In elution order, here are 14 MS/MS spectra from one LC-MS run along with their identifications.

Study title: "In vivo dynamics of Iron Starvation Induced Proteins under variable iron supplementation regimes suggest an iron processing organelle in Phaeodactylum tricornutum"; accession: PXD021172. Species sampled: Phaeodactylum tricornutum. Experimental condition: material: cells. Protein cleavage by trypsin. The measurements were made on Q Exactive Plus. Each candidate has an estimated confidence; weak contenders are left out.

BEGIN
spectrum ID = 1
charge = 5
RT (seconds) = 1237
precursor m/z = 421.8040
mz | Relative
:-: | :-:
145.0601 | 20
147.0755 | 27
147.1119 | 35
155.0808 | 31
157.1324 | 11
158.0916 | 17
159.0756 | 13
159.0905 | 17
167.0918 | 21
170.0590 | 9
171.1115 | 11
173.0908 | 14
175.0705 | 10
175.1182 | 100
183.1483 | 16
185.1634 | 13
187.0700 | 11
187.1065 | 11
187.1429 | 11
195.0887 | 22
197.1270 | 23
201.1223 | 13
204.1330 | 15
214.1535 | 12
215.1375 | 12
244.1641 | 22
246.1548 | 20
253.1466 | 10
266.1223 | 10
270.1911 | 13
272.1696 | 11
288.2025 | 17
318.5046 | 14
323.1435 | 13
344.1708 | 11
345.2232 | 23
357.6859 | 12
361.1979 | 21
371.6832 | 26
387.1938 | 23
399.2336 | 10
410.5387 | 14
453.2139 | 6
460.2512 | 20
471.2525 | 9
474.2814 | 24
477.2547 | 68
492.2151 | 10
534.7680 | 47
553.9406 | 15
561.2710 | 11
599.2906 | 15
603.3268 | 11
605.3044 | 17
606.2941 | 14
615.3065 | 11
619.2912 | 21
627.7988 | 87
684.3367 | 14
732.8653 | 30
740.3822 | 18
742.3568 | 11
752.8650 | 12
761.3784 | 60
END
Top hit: GSSSAGHGPIGEDGRHEIWR (prob. 99%)
Modified residues: none | Theoretical neutral mass: 2103.9835 Da | Precursor mass error: +0.1 ppm
Ion assignments: 145.0601 b(2)+ | 147.0755 int(SS-CO) | 155.0808 int(GP) | 158.0916 y(1)-NH3+ | 159.0756 int(SA) | 159.0905 immonium W | 167.0918 int(GH-CO) | 171.1115 int(IG) | 175.0705 int(SS) | 175.1182 y(1)+ | 187.0700 int(GE) | 195.0887 int(GH) | 266.1223 int(AGH) | 318.5046 y(7)+++ | 323.1435 int(AGHG) | 344.1708 y(2)-NH3+ | 361.1979 y(2)+ | 474.2814 y(3)+ | 477.2547 y(7)++ | 534.7680 y(8)++ | 599.2906 y(9)++ | 603.3268 y(4)+ | 619.2912 y(10)-NH3++ | 627.7988 y(10)++ | 684.3367 y(11)++ | 732.8653 y(12)++ | 740.3822 y(5)+ | 752.8650 y(13)-NH3++ | 761.3784 y(13)++

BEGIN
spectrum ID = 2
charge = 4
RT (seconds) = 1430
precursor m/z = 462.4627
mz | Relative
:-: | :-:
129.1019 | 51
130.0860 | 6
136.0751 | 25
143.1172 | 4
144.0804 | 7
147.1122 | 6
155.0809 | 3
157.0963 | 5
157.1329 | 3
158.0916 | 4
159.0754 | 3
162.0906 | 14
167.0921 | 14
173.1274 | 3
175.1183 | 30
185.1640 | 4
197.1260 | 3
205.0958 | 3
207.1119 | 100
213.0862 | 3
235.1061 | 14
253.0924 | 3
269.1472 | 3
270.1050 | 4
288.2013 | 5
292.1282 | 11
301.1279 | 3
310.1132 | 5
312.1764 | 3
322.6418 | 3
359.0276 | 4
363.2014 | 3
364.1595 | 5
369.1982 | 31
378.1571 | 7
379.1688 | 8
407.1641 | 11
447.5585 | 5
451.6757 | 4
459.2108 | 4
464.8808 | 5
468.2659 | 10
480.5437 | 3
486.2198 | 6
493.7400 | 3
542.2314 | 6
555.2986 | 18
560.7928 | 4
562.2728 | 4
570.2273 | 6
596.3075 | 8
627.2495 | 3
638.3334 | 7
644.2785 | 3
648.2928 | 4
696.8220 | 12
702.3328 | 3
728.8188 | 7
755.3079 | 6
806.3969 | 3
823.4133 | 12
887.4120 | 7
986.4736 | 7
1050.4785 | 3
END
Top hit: SFGVPGDHYGQM(ox)SVGHR (prob. 99%)
Modified residues: oxidation on M12 | Theoretical neutral mass: 1845.8217 Da | Precursor mass error: +0.0 ppm
Ion assignments: 129.1019 int(GV-CO) | 136.0751 immonium Y | 155.0809 int(PG) | 157.0963 int(GV) | 158.0916 y(1)-NH3+ | 175.1183 y(1)+ | 197.1260 int(VP) | 205.0958 int(FG) | 207.1119 a(2)+ | 235.1061 b(2)+ | 253.0924 int(DH) | 269.1472 y(5)-H2O++ | 270.1050 int(PGD) | 292.1282 b(3)+ | 301.1279 int(HY) | 310.1132 int(GDH) | 312.1764 y(2)+ | 369.1982 y(3)+ | 407.1641 int(PGDH) | 468.2659 y(4)+ | 486.2198 y(13)+++ | 555.2986 y(5)+ | 570.2273 int(PGDHY) | 627.2495 int(PGDHYG) | 638.3334 y(6)-CH4SO+ | 696.8220 y(13)-CH4SO++ | 702.3328 y(6)+ | 728.8188 y(13)++ | 823.4133 y(8)-CH4SO+ | 887.4120 y(8)+ | 986.4736 y(9)-CH4SO+ | 1050.4785 y(9)+

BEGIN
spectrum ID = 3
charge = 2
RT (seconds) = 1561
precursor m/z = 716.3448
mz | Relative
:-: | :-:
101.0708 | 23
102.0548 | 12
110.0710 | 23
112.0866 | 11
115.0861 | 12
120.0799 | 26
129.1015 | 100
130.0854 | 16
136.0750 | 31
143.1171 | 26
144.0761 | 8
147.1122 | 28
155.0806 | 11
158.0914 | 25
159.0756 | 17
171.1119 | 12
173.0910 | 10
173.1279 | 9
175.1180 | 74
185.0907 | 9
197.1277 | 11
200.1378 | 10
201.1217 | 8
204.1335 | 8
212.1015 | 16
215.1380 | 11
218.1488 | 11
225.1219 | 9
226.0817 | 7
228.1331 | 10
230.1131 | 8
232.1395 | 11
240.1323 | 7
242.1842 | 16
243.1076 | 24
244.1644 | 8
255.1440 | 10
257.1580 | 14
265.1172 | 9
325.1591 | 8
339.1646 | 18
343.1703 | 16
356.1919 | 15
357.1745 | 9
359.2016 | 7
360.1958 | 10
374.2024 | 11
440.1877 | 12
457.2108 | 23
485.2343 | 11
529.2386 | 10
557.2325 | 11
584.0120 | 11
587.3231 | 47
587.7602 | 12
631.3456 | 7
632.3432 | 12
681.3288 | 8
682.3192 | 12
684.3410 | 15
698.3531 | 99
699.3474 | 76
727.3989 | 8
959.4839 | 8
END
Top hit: KLQEYEEFM(ox)AK (prob. 90%)
Modified residues: oxidation on M9 | Theoretical neutral mass: 1430.6752 Da | Precursor mass error: -0.1 ppm
Ion assignments: 101.0708 immonium Q | 102.0548 immonium E | 120.0799 immonium F | 129.1015 y(1)-H2O+ | 130.0854 y(1)-NH3+ | 136.0750 immonium Y | 147.1122 y(1)+ | 200.1378 y(2)-H2O+ | 201.1217 y(2)-NH3+ | 218.1488 y(2)+ | 242.1842 b(2)+ | 684.3410 p-CH4SO++

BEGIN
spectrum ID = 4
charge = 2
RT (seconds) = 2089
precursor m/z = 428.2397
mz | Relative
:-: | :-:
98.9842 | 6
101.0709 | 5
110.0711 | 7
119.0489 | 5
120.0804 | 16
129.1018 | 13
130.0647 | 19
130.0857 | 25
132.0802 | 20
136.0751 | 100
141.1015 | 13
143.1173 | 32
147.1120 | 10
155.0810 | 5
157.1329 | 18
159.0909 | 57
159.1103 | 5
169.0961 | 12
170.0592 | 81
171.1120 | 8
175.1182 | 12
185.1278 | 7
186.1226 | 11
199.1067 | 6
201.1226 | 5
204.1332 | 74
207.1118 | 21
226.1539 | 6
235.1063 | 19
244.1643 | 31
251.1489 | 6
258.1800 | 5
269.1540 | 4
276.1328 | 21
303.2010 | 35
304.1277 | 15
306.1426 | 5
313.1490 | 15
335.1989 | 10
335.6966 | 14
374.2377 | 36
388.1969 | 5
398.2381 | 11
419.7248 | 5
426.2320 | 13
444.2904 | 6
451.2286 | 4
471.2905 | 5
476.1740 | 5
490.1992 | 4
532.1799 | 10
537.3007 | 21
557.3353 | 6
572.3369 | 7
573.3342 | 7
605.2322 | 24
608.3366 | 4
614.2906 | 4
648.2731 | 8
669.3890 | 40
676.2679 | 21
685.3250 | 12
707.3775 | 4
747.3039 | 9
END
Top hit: WPTNLPK (prob. 99%)
Modified residues: none | Theoretical neutral mass: 854.4650 Da | Precursor mass error: -0.2 ppm
Ion assignments: 129.1018 y(1)-H2O+ | 130.0857 y(1)-NH3+ | 147.1120 y(1)+ | 159.0909 immonium W | 226.1539 y(2)-H2O+ | 244.1643 y(2)+ | 335.1989 y(6)++ | 419.7248 p-NH3++ | 471.2905 y(4)+ | 572.3369 y(5)+ | 669.3890 y(6)+

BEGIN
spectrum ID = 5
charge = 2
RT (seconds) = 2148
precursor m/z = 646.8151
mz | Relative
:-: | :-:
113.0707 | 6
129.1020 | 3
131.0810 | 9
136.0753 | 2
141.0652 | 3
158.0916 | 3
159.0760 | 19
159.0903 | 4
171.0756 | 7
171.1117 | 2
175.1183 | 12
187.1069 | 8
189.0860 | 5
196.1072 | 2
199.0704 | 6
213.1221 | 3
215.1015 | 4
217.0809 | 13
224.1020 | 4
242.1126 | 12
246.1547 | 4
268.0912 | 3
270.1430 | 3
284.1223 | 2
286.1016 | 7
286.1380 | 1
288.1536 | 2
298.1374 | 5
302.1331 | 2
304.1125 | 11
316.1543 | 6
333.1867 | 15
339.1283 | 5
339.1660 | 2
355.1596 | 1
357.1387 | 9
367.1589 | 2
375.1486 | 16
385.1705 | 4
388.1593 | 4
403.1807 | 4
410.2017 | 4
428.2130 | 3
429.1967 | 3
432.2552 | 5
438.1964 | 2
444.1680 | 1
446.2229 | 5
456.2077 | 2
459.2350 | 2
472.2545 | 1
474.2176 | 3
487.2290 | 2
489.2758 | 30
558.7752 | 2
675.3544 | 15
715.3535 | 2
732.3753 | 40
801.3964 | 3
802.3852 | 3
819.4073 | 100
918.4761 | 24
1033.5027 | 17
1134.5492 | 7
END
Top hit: ASTDVSGWGVSAR (prob. 99%)
Modified residues: none | Theoretical neutral mass: 1291.6157 Da | Precursor mass error: -0.0 ppm
Ion assignments: 131.0810 a(2)+ | 141.0652 b(2)-H2O+ | 158.0916 y(1)-NH3+ | 159.0760 b(2)+ | 159.0903 immonium W | 171.0756 int(ST-H2O) | 175.1183 y(1)+ | 187.1069 int(VS) | 189.0860 int(ST) | 199.0704 int(TD-H2O) | 215.1015 int(DV) | 217.0809 int(TD) | 242.1126 b(3)-H2O+ | 246.1547 y(2)+ | 284.1223 int(DVS-H2O) | 286.1016 int(STD-H2O) | 302.1331 int(DVS) | 304.1125 int(STD) | 333.1867 y(3)+ | 357.1387 b(4)-H2O+ | 375.1486 b(4)+ | 388.1593 int(SGWG) | 403.1807 int(STDV) | 432.2552 y(4)+ | 446.2229 a(5)+ | 456.2077 b(5)-H2O+ | 472.2545 y(5)-NH3+ | 474.2176 b(5)+ | 489.2758 y(5)+ | 558.7752 y(11)-H2O++ | 675.3544 y(6)+ | 715.3535 y(7)-NH3+ | 732.3753 y(7)+ | 801.3964 y(8)-H2O+ | 802.3852 y(8)-NH3+ | 819.4073 y(8)+ | 918.4761 y(9)+ | 1033.5027 y(10)+ | 1134.5492 y(11)+

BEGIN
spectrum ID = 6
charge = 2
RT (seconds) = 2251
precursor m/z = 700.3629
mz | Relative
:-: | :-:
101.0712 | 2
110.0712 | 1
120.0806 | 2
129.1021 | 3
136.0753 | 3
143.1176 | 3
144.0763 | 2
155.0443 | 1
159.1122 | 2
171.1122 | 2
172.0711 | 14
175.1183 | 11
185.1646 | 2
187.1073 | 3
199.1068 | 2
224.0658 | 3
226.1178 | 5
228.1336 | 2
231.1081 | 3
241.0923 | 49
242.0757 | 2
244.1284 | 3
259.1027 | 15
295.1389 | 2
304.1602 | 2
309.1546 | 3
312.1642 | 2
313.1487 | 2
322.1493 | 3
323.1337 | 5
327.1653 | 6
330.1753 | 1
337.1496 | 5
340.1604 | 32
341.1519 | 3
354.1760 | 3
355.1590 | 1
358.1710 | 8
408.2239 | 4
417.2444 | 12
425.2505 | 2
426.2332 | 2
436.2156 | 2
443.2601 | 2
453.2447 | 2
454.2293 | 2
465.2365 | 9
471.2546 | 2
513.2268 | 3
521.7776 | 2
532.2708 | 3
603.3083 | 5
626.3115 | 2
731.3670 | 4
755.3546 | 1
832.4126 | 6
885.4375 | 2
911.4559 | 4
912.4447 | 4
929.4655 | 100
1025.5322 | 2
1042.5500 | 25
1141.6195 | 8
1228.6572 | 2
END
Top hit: NGSVLPTQADIER (prob. 99%)
Modified residues: none | Theoretical neutral mass: 1398.7103 Da | Precursor mass error: +0.7 ppm
Ion assignments: 101.0712 immonium Q | 144.0763 a(2)+ | 155.0443 b(2)-NH3+ | 159.1122 int(SV-CO) | 171.1122 int(PT-CO) | 172.0711 b(2)+ | 175.1183 y(1)+ | 187.1073 int(SV) | 199.1068 int(PT) | 226.1178 int(GSV-H2O) | 231.1081 a(3)+ | 241.0923 b(3)-H2O+ | 242.0757 b(3)-NH3+ | 244.1284 int(GSV) | 259.1027 b(3)+ | 304.1602 y(2)+ | 309.1546 int(PTQ-H2O) | 327.1653 int(PTQ) | 330.1753 a(4)+ | 340.1604 b(4)-H2O+ | 358.1710 b(4)+ | 417.2444 y(3)+ | 443.2601 a(5)+ | 453.2447 b(5)-H2O+ | 454.2293 b(5)-NH3+ | 465.2365 y(8)++ | 471.2546 b(5)+ | 513.2268 int(PTQAD) | 521.7776 y(9)++ | 532.2708 y(4)+ | 603.3083 y(5)+ | 626.3115 int(PTQADI) | 731.3670 y(6)+ | 832.4126 y(7)+ | 911.4559 y(8)-H2O+ | 912.4447 y(8)-NH3+ | 929.4655 y(8)+ | 1025.5322 y(9)-NH3+ | 1042.5500 y(9)+ | 1141.6195 y(10)+ | 1228.6572 y(11)+

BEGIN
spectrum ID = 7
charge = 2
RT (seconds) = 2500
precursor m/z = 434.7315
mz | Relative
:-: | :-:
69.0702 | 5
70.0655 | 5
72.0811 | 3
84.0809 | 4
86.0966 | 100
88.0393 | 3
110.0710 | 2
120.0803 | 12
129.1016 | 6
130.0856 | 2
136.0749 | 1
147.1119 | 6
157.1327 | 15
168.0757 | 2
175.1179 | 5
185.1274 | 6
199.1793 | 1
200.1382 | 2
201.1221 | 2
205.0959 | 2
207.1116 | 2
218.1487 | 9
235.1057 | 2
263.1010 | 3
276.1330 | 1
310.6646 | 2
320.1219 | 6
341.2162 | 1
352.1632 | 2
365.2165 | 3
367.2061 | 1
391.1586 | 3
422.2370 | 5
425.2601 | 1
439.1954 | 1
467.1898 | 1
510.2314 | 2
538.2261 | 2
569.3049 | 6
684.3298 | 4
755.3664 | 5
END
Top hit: IADFGFAK (prob. 98%)
Modified residues: none | Theoretical neutral mass: 867.4491 Da | Precursor mass error: -0.7 ppm
Ion assignments: 84.0809 immonium K-NH3 | 86.0966 immonium L/I | 88.0393 immonium D | 120.0803 immonium F | 129.1016 y(1)-H2O+ | 130.0856 y(1)-NH3+ | 147.1119 y(1)+ | 157.1327 a(2)+ | 185.1274 b(2)+ | 200.1382 y(2)-H2O+ | 201.1221 y(2)-NH3+ | 205.0959 int(FG) | 218.1487 y(2)+ | 235.1057 int(DF-CO) | 263.1010 int(DF) | 276.1330 int(GFA) | 320.1219 int(DFG) | 352.1632 int(FGF) | 365.2165 y(3)+ | 391.1586 int(ADFG) | 422.2370 y(4)+ | 467.1898 int(DFGF) | 569.3049 y(5)+ | 684.3298 y(6)+ | 755.3664 y(7)+

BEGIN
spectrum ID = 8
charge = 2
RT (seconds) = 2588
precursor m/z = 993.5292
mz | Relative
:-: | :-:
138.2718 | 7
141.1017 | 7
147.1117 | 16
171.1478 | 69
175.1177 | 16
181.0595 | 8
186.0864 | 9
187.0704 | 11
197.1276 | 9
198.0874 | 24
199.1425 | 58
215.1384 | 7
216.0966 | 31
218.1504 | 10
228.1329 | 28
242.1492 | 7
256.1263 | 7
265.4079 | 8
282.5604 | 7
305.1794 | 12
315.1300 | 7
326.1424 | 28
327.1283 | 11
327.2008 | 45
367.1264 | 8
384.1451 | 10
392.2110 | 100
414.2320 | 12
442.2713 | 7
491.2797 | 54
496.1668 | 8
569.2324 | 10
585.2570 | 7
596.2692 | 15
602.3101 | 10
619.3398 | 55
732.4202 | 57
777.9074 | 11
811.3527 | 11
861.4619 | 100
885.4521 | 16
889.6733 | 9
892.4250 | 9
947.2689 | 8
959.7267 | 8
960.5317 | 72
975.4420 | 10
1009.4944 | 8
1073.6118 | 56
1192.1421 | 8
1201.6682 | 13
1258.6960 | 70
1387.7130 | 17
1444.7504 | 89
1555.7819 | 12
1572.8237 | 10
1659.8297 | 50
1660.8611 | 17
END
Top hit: VVQSQGEGQLVELQVSSAK (prob. 99%)
Modified residues: none | Theoretical neutral mass: 1985.0429 Da | Precursor mass error: +0.5 ppm
Ion assignments: 147.1117 y(1)+ | 171.1478 a(2)+ | 186.0864 int(QG) | 187.0704 int(GE) | 198.0874 int(QS-H2O) | 199.1425 b(2)+ | 216.0966 int(QS) | 218.1504 y(2)+ | 228.1329 int(VQ) | 242.1492 int(QL) | 305.1794 y(3)+ | 315.1300 int(QGE) | 327.2008 b(3)+ | 392.2110 y(4)+ | 414.2320 b(4)+ | 491.2797 y(5)+ | 602.3101 y(6)-NH3+ | 619.3398 y(6)+ | 732.4202 y(7)+ | 777.9074 y(15)-H2O++ | 861.4619 y(8)+ | 885.4521 y(17)-H2O++ | 960.5317 y(9)+ | 1009.4944 b(10)-NH3+ | 1073.6118 y(10)+ | 1201.6682 y(11)+ | 1258.6960 y(12)+ | 1444.7504 y(14)+ | 1555.7819 y(15)-NH3+ | 1572.8237 y(15)+ | 1659.8297 y(16)+

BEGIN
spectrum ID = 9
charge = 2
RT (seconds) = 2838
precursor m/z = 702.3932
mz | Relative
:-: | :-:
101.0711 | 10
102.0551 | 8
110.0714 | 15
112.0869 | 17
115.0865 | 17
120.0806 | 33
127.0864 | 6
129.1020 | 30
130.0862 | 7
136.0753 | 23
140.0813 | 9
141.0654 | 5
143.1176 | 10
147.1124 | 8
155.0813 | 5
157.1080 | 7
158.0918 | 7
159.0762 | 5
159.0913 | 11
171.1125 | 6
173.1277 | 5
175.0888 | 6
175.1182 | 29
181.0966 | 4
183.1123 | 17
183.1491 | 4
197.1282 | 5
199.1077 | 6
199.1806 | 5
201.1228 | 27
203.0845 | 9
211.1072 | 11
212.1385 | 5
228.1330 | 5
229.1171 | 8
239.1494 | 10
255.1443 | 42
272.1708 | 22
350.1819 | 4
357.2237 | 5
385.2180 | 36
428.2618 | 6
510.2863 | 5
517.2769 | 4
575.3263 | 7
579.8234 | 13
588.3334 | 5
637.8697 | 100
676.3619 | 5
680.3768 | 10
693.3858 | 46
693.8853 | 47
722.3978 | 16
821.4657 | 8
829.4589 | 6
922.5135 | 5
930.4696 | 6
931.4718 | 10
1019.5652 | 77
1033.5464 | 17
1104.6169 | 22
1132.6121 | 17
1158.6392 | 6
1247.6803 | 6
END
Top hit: EVRPTVFFGVPR (prob. 99%)
Modified residues: none | Theoretical neutral mass: 1402.7721 Da | Precursor mass error: -0.2 ppm
Ion assignments: 102.0551 a(1)+ | 112.0869 immonium R-NH3 | 120.0806 immonium F | 157.1080 y(1)-H2O+ | 158.0918 y(1)-NH3+ | 171.1125 int(PT-CO) | 175.1182 y(1)+ | 181.0966 int(PT-H2O) | 197.1282 int(VP) | 199.1077 int(PT) | 201.1228 a(2)+ | 211.1072 b(2)-H2O+ | 229.1171 b(2)+ | 255.1443 y(2)-NH3+ | 272.1708 y(2)+ | 357.2237 a(3)+ | 385.2180 b(3)+ | 428.2618 y(4)+ | 510.2863 y(9)++ | 517.2769 b(9)++ | 575.3263 y(5)+ | 579.8234 y(10)-NH3++ | 588.3334 y(10)++ | 637.8697 y(11)++ | 693.3858 p-H2O++ | 693.8853 p-NH3++ | 722.3978 y(6)+ | 821.4657 y(7)+ | 829.4589 b(7)+ | 922.5135 y(8)+ | 1019.5652 y(9)+ | 1033.5464 b(9)+ | 1104.6169 a(10)+ | 1132.6121 b(10)+ | 1158.6392 y(10)-NH3+

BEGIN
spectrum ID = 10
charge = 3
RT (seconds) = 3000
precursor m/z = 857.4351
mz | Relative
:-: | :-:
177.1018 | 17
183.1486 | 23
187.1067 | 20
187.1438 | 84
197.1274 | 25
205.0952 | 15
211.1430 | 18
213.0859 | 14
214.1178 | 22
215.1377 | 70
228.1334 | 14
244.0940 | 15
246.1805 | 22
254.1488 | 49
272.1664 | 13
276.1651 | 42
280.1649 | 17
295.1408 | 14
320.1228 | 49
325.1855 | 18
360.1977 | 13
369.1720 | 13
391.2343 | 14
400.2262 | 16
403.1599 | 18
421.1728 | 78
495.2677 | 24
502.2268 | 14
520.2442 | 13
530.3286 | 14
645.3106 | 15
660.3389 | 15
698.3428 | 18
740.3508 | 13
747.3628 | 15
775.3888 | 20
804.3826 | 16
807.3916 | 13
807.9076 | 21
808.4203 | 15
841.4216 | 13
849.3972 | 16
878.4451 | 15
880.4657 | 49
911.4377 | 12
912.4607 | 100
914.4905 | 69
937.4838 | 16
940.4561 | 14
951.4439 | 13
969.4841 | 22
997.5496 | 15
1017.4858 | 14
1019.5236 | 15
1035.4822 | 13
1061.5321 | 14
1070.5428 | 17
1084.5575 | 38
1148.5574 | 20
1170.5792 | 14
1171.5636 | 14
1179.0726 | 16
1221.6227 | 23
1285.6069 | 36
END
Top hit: ITGFDVNPISIQHSM(ox)PSEAGQVVK (prob. 90%)
Modified residues: oxidation on M15 | Theoretical neutral mass: 2569.2846 Da | Precursor mass error: -0.5 ppm
Ion assignments: 187.1438 a(2)+ | 197.1274 b(2)-H2O+ | 215.1377 b(2)+ | 246.1805 y(2)+ | 254.1488 b(3)-H2O+ | 320.1228 int(GFD) | 325.1855 int(NPI) | 421.1728 int(TGFD) | 530.3286 y(5)+ | 698.3428 y(13)-H2O++ | 747.3628 b(7)+ | 807.3916 y(15)++ | 880.4657 y(17)-CH4SO++ | 912.4607 y(17)++ | 914.4905 y(9)+ | 937.4838 y(18)-CH4SO++ | 940.4561 b(9)-NH3+ | 969.4841 y(18)++ | 1061.5321 y(10)+ | 1084.5575 y(11)-CH4SO+ | 1148.5574 y(11)+ | 1221.6227 y(12)-CH4SO+ | 1285.6069 y(12)+

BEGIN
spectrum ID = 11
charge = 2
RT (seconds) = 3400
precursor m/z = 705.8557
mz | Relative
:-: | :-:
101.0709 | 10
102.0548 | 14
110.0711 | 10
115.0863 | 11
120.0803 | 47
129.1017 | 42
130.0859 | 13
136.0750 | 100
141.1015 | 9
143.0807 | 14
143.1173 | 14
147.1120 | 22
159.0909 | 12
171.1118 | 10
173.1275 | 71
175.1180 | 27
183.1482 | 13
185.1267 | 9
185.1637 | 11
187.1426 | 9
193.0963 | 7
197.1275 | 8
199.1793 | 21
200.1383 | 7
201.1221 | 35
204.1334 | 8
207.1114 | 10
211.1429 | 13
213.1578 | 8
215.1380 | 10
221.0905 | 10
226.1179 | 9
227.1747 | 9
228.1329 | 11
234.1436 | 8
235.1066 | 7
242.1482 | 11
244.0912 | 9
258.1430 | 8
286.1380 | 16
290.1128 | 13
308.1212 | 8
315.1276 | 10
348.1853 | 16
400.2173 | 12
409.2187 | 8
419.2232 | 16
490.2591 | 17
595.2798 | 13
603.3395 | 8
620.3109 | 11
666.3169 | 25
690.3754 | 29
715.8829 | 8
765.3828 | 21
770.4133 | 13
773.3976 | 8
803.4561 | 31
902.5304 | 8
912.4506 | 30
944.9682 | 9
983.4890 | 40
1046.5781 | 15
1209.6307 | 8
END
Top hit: AADGLAFVAGESFR (prob. 99%)
Modified residues: none | Theoretical neutral mass: 1409.6939 Da | Precursor mass error: +2.1 ppm
Ion assignments: 102.0548 immonium E | 115.0863 a(2)+ | 120.0803 immonium F | 143.0807 b(2)+ | 175.1180 y(1)+ | 228.1329 int(VAG) | 242.1482 int(GLA) | 244.0912 int(ADG) | 286.1380 int(DGL) | 315.1276 b(4)+ | 409.2187 y(3)+ | 595.2798 y(5)+ | 666.3169 y(6)+ | 765.3828 y(7)+ | 912.4506 y(8)+ | 983.4890 y(9)+

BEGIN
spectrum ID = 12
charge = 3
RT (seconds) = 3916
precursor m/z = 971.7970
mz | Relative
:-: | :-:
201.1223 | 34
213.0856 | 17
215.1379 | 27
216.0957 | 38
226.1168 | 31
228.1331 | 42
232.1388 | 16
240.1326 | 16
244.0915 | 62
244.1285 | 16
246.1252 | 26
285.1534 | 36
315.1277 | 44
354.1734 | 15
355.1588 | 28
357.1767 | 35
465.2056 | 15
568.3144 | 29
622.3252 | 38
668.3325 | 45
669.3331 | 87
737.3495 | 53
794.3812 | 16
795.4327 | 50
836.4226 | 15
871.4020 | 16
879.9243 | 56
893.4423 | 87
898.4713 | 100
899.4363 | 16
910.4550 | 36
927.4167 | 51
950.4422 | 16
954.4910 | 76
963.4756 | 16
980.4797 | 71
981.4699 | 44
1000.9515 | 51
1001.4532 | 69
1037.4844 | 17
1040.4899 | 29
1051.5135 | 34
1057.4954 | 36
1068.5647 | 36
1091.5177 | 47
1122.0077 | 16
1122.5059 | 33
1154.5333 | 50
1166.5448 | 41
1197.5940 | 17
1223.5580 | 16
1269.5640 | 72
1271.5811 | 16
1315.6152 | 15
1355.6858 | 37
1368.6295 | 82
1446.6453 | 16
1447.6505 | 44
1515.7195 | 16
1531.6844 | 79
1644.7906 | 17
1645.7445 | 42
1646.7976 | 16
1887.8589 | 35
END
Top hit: GNLSQVNEALNELYVDDEDYESLRK (prob. 90%)
Modified residues: none | Theoretical neutral mass: 2912.3676 Da | Precursor mass error: +0.5 ppm
Ion assignments: 285.1534 b(3)+ | 315.1277 int(NEA) | 354.1734 b(4)-H2O+ | 355.1588 b(4)-NH3+ | 357.1767 int(LNE) | 795.4327 y(6)+ | 893.4423 y(7)-NH3+ | 910.4550 y(7)+ | 1154.5333 y(9)+ | 1269.5640 y(10)+ | 1271.5811 y(21)++ | 1368.6295 y(11)+ | 1531.6844 y(12)+ | 1644.7906 b(15)+ | 1887.8589 y(15)+

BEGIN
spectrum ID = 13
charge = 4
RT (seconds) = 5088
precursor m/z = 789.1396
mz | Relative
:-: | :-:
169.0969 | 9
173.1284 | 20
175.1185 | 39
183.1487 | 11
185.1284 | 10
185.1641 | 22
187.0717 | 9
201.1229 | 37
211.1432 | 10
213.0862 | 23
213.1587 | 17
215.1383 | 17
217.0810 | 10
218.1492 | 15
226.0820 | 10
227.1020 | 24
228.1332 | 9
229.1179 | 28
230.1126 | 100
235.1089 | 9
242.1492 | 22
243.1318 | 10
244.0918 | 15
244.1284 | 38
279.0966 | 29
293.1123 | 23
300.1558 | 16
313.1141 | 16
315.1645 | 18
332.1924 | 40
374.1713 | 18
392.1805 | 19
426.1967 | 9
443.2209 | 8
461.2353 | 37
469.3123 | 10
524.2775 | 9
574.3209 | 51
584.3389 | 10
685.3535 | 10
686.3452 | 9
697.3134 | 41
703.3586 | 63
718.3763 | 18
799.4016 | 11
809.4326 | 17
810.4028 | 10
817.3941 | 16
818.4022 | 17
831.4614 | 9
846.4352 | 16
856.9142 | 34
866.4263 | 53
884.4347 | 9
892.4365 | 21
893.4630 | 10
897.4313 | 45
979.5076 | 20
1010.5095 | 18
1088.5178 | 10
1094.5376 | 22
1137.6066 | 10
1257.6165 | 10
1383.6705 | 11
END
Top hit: KLQVDFDKYMSELDAIYDLYELENAK (prob. 99%)
Modified residues: none | Theoretical neutral mass: 3152.5264 Da | Precursor mass error: +0.9 ppm
Ion assignments: 201.1229 y(2)-NH3+ | 218.1492 y(2)+ | 300.1558 int(LDA) | 315.1645 y(3)-NH3+ | 332.1924 y(3)+ | 392.1805 int(IYD) | 443.2209 y(4)-H2O+ | 461.2353 y(4)+ | 469.3123 b(4)+ | 574.3209 y(5)+ | 584.3389 b(5)+ | 685.3535 y(6)-H2O+ | 686.3452 y(6)-NH3+ | 703.3586 y(6)+ | 799.4016 b(13)++ | 846.4352 b(7)+ | 856.9142 b(14)++ | 866.4263 y(7)+ | 892.4365 b(15)++ | 979.5076 y(8)+ | 1094.5376 y(9)+ | 1137.6066 b(9)+ | 1257.6165 y(10)+

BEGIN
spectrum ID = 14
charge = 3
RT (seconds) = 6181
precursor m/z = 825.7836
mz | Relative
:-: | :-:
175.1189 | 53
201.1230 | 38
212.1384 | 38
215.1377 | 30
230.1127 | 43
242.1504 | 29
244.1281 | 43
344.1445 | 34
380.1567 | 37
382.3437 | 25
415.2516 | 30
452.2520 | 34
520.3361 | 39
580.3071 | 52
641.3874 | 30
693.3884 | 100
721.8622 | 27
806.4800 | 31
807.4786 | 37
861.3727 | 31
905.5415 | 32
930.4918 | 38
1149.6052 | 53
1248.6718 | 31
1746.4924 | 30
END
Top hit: VTLTVGSGEAVAAAVEDVLLQSFAK (prob. 90%)
Modified residues: none | Theoretical neutral mass: 2474.3268 Da | Precursor mass error: +0.9 ppm
Ion assignments: 201.1230 b(2)+ | 215.1377 int(TL) | 242.1504 int(LQ) | 244.1281 int(VGS) | 344.1445 int(VED) | 415.2516 b(4)+ | 452.2520 y(4)+ | 580.3071 y(5)+ | 693.3884 y(6)+ | 806.4800 y(7)+ | 905.5415 y(8)+ | 1149.6052 y(10)+ | 1248.6718 y(11)+